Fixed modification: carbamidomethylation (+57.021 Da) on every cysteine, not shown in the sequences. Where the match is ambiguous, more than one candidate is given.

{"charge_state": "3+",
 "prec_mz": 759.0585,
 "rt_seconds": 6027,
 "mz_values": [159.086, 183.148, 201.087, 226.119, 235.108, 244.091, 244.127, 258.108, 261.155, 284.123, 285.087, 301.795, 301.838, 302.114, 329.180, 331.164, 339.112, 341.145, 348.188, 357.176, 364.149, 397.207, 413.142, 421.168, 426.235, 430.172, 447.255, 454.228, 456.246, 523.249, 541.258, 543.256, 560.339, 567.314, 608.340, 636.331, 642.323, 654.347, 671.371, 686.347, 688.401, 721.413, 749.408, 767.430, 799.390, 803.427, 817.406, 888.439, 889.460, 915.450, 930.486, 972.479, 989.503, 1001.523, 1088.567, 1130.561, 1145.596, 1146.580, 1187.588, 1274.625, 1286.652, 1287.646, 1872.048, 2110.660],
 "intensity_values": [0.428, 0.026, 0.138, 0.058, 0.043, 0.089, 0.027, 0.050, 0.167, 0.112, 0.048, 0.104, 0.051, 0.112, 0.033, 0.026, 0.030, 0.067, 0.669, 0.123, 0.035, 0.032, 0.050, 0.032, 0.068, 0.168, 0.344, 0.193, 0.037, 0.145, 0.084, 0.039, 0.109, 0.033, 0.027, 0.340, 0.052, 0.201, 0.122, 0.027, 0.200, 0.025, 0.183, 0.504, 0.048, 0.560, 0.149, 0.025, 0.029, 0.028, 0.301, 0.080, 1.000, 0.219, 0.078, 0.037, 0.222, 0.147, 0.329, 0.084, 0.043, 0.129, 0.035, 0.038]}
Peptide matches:
- IPADGLSIYAEGVWDQIVSNK, probability 99%
Elemental formula: C103H159N25O33
Calculated monoisotopic mass: 2274.1532 Da
Error: +0.2 ppm
Matched intensity: 81%
Backbone bonds with an ion: 16 of 20
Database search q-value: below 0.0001
Species: Sordaria macrospora
Neutral mass: 2274.154 Da
Marked peaks:
183.15,a(2)
201.09,int AE
235.11,int YA
244.09,int DQ
244.13,y(2)-NH3
258.11,int AEG
261.16,y(2)
284.12,int PAD
302.11,int WD
331.16,y(3)-NH3
341.15,int PADG
348.19,y(3)
357.18,int DQI
364.15,int YAE
397.21,b(4)
421.17,int YAEG
426.24,a(5)
430.17,int WDQ
447.26,y(4)
454.23,b(5)
456.25,int DQIV
541.26,int PADGLS
543.26,int WDQI
560.34,y(5)
567.31,b(6)
636.33,b(7)-H2O
654.35,b(7)
671.37,y(6)-NH3
688.40,y(6)
749.41,b(8)-H2O
767.43,b(8)
803.43,y(7)
930.49,b(9)
972.48,y(8)-NH3
989.50,y(8)
1001.52,b(10)
1088.57,y(9)
1130.56,b(11)
1145.60,y(10)
1187.59,b(12)
1274.63,y(11)
1286.65,b(13)

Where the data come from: Derived from Sordaria macrospora. Proteogenomics study refining the genome annotation of the model fungus Sordaria macrospora by combining database searches, six-frame translation and de novo peptide sequencing. Wild-type mycelium was grown in different media (BMM, CM, SWG) and for different times (2 to 7 days) to cover developmental and physiological states, including detection of A-to-I RNA editing events. Sample conditions: strain: R19027 (wild type); genotype: wild type; genome: PRJNA391581; material: mycelium; time: 7 days; medium: BMM liquid medium; method: trypsin digestion, pH 8. Cleavage enzyme: trypsin.